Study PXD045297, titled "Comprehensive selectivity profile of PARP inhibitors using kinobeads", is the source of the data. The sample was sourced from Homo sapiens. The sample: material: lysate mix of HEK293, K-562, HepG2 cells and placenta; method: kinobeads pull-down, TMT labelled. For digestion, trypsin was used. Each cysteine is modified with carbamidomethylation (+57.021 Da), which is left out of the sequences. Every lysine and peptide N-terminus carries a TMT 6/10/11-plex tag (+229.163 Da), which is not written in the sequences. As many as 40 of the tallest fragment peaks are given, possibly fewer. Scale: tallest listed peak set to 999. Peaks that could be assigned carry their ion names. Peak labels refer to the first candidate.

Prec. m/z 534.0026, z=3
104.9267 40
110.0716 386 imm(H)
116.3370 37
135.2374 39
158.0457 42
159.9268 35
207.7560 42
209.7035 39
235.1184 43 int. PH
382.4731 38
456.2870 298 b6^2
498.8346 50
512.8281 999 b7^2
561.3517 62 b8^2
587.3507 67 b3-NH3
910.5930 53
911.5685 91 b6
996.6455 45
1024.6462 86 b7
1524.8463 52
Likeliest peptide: FRAPPILPPHLL
Match confidence: toss-up, 60%
Other candidates: n/a
Neutral mass: 1598.986 Da